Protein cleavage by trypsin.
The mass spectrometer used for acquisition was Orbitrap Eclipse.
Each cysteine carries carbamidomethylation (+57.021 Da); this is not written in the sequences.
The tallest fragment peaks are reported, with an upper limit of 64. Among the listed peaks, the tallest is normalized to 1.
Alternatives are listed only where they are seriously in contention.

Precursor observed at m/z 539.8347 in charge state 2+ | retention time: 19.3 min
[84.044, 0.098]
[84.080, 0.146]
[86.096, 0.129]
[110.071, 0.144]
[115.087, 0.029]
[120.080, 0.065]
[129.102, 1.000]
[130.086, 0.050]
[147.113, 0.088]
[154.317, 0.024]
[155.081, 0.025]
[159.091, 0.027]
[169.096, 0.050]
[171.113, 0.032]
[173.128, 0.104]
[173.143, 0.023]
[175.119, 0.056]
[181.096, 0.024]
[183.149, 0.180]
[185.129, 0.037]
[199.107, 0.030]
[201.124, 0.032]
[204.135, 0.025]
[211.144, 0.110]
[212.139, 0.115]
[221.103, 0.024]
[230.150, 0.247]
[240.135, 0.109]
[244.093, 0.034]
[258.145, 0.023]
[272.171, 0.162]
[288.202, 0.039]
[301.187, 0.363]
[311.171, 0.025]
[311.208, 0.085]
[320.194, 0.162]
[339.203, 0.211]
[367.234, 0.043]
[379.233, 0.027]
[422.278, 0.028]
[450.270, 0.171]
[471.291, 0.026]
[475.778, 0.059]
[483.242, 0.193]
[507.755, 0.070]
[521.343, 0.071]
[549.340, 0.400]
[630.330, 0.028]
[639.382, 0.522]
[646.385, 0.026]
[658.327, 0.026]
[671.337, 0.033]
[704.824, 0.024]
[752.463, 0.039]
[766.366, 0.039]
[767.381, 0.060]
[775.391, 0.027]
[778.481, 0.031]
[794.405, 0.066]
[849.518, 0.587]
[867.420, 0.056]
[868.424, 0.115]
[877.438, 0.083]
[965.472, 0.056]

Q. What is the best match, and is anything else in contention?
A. TKPLPAAVPGK [99%]

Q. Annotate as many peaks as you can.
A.
immonium K-NH3 84.080
immonium L/I 86.096
y1-H2O 129.102
y1-NH3 130.086
y1 147.113
y2 204.135
b2-H2O 212.139
b2 230.150
internal PAA 240.135
y3 301.187
y7 2+ 320.194
internal PAAV 339.203
internal PLPA 379.233
b4-H2O 422.278
internal PLPAA 450.270
y5 471.291
internal PLPAAV 549.340
y7 639.382
y8 752.463
b8 778.481
y9 849.518

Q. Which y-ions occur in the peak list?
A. y1, y2, y3, y5, y7, y8 and y9.

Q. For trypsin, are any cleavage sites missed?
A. None.